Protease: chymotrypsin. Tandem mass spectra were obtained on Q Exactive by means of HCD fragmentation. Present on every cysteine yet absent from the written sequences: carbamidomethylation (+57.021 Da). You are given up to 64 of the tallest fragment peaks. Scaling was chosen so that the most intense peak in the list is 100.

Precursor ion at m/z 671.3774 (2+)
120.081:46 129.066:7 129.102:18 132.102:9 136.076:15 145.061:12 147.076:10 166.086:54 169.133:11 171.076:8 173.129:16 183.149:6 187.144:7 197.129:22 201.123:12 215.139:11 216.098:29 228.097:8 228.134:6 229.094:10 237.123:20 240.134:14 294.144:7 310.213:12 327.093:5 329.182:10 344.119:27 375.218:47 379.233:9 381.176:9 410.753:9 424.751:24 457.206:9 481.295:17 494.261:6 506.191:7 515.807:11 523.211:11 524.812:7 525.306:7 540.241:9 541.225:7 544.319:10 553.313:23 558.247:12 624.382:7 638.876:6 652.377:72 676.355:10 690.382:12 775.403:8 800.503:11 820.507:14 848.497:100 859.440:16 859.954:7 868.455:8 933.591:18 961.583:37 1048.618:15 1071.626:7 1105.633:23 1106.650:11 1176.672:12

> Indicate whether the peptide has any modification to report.
None to report.

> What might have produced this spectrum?
#1 VRAPEVPVISGAF, 99%

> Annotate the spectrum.
848.497 b8 | 652.377 b6 | 166.086 y1 | 375.218 b7(2+) | 120.081 imm. F | 961.583 b9 | 216.098 internal-SGA | 424.751 b8(2+) | 1105.633 b11 | 553.313 b5 | 197.129 internal-VP | 237.123 y2 | 933.591 a9 | 481.295 b9(2+) | 173.129 internal-IS-CO | 1048.618 b10 | 820.507 a8 | 201.123 internal-IS | 145.061 internal-SG | 1176.672 b12 | 310.213 internal-PVI | 690.382 y7 | 169.133 internal-VP-CO | 515.807 b10-H2O(2+) | 329.182 internal-ISGA | 544.319 b11-H2O(2+) | 381.176 y4 | 294.144 y3 | 524.812 b10(2+) | 129.066 internal-GA | 624.382 a6 | 525.306 internal-PVISGA | 494.261 y5

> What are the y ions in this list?
y1, y2, y3, y4, y5 and y7.

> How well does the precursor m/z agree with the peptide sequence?
Compared with the calculated m/z (671.3799), the error amounts to -3.7 ppm.

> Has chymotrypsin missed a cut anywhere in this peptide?
There are none.

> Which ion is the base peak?
Ion b8 is the peak at m/z 848.497: the first 8 residues (VRAPEVPV), charge 1+.